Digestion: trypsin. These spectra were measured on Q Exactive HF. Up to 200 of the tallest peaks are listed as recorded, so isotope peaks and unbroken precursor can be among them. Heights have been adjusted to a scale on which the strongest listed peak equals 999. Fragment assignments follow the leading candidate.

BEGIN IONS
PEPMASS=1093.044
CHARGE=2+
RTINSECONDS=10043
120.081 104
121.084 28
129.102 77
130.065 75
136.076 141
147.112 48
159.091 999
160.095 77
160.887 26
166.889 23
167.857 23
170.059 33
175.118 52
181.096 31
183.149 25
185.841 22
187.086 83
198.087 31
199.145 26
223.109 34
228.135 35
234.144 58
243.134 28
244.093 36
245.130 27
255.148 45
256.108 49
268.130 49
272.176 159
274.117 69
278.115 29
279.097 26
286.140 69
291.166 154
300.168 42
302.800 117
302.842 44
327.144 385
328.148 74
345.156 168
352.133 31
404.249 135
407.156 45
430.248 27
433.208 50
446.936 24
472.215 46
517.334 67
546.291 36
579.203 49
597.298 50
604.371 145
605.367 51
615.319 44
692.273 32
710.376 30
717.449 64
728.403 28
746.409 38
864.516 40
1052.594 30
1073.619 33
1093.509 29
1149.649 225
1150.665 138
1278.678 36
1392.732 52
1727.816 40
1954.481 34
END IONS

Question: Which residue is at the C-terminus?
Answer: Lysine [K].

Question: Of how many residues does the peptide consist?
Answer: Number of residues: 20.

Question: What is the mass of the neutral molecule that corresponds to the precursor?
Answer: Using (m/z − 1.00728) × 2, the mass is 2184.073 Da.

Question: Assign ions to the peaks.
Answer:
  120.08 imm(F)
  121.08 imm(F) isotope
  129.10 y1-H2O
  136.08 imm(Y)
  147.11 y1
  159.09 imm(W)
  160.10 imm(W) isotope
  234.14 y2
  244.09 int(NE)
  256.11 int(SW-H2O)
  272.18 int(WI-CO)
  274.12 int(SW)
  278.12 int(YN)
  279.10 int(DY)
  286.14 int(IGD)
  291.17 y3
  300.17 int(WI)
  327.14 b3-H2O
  328.15 b3-H2O isotope
  345.16 b3
  404.25 y4
  407.16 int(YNE)
  433.21 int(PSTF)
  472.22 int(WIGD)
  517.33 y5
  546.29 int(PSTFL)
  717.45 y7
  864.52 y8
  1052.59 y10
  1149.65 y11
  1392.73 y13

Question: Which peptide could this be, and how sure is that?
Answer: ASWIGDYNEPSTFLSLLGSK (99%)